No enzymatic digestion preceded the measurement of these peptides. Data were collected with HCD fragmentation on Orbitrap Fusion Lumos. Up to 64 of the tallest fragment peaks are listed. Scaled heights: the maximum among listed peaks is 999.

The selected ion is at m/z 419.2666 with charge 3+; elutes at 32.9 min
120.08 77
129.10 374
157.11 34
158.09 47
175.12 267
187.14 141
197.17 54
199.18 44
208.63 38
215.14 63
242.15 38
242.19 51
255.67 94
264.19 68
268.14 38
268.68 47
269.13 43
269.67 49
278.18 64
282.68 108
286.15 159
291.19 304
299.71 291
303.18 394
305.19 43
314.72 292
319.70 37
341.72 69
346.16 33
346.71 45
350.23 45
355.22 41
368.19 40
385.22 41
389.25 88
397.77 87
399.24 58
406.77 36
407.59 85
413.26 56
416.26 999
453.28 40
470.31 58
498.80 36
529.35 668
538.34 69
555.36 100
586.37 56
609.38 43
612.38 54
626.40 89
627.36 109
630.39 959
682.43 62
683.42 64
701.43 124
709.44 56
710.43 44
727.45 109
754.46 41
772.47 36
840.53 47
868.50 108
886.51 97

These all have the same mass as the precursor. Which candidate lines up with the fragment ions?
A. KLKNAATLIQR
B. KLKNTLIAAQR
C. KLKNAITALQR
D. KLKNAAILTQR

Pick A, KLKNAATLIQR.

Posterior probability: 0.99
Peaks accounted for: 175.12 y1 | 303.18 y2 | 416.26 y3 | 208.63 y3²⁺ | 529.35 y4 | 630.39 y5 | 701.43 y6 | 772.47 y7 | 886.51 y8 | 242.19 b2 | 555.36 b5 | 278.18 b5²⁺ | 626.40 b6 | 727.45 b7 | 840.53 b8 | 157.11 y1-H2O | 158.09 y1-NH3 | 286.15 y2-NH3 | 399.24 y3-NH3 | 612.38 y5-H2O | 683.42 y6-H2O | 754.46 y7-H2O | 868.50 y8-H2O | 498.80 y9-H2O²⁺ | 538.34 b5-NH3 | 269.67 b5-NH3²⁺ | 609.38 b6-NH3 | 305.19 b6-NH3²⁺ | 709.44 b7-H2O | 355.22 b7-H2O²⁺ | 413.26 parent-H2O³⁺ | 187.14 int(TL-CO) | 215.14 int(TL) | 242.15 int(IQ) | 385.22 int(KNAA)